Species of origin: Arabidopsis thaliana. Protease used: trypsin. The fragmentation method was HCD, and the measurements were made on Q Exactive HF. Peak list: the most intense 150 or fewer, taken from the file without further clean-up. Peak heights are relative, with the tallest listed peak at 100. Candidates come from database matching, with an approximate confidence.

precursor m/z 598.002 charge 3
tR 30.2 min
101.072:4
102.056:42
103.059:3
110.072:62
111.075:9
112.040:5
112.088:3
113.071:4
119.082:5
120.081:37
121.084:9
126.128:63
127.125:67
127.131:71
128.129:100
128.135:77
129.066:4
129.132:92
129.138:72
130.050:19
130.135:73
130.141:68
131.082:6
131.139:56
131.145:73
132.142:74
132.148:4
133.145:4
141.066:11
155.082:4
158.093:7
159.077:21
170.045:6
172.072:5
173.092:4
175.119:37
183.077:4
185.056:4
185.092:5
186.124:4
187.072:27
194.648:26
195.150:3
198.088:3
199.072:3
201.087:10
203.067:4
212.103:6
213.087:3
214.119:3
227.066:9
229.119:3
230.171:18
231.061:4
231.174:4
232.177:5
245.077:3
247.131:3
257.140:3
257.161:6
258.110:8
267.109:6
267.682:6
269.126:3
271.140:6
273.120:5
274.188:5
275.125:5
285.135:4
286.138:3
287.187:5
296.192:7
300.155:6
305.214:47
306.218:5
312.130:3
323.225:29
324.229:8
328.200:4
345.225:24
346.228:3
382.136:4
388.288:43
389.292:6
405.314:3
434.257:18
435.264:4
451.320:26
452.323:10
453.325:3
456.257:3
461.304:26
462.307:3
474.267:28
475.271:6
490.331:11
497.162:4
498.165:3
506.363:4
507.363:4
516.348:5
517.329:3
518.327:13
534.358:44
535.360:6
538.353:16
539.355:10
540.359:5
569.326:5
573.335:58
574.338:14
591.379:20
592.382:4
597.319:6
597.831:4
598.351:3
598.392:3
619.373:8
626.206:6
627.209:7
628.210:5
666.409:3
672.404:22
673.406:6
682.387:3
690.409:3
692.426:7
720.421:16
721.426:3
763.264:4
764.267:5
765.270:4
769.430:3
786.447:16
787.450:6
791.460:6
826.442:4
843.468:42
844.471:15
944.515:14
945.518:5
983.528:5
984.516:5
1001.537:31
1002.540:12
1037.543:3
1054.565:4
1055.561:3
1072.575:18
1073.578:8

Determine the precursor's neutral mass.
In daltons, 1790.984, from (m/z − 1.00728) × 3.

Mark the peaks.
y(1) +R at 175.119; y(2) +V at 274.188; y(3) +A at 345.225; y(4) +E at 474.267; y(5) +V at 573.335; y(6) +V at 672.404; y(7) +N at 786.447; y(8) +G at 843.468; y(9) +T at 944.515; y(10) +G at 1001.537; y(11) +A at 1072.575; b(2) +TK[TMTpro] at 534.358; b(2)²⁺ at 267.682; b(3) +G at 591.379; b(3)²⁺ at 296.192; b(4) +E at 720.421; b(5) +A at 791.460; y(1)-NH3 at 158.093; y(2)-NH3 at 257.161; y(3)-NH3 at 328.200; y(4)-H2O at 456.257; y(8)-NH3 at 826.442; y(10)-H2O at 983.528; y(10)-NH3 at 984.516; y(11)-H2O at 1054.565; b(2)-H2O at 516.348; b(2)-NH3 at 517.329; b(3)-H2O²⁺ at 287.187; a(2) at 506.363; a(4) at 692.426; internal GEA at 258.110; internal GNV at 271.140; internal TGN at 273.120; internal VEA at 300.155; internal K[TMTpro]GE at 619.373; internal K[TMTpro]GEA at 690.409; immonium E at 102.056; immonium R-NH3 at 112.088; cleaved tag at 305.214; reporter ion at 126.128; reporter ion at 127.125; reporter ion at 127.131; reporter ion at 128.129; reporter ion at 128.135; reporter ion at 129.132; reporter ion at 129.138; reporter ion at 130.135; reporter ion at 130.141; reporter ion at 131.139; reporter ion at 131.145; reporter ion at 132.142; reporter ion at 132.148; reporter ion at 133.145; immonium E isotope at 103.059; cleaved tag isotope at 306.218; y(3) isotope at 346.228; y(4) isotope at 475.271; b(2) isotope at 535.360; y(5) isotope at 574.338; b(3) isotope at 592.382; y(6) isotope at 673.406; b(4) isotope at 721.426; y(7) isotope at 787.450; y(8) isotope at 844.471; y(9) isotope at 945.518; y(10) isotope at 1002.540; y(11)-H2O isotope at 1055.561; y(11) isotope at 1073.578

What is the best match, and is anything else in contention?
TK[TMTpro]GEAGTGNVVEAVR 0.99

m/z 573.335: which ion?
The ion y(5) accounts for m/z 573.335: the last 5 residues (VEAVR), charge 1+.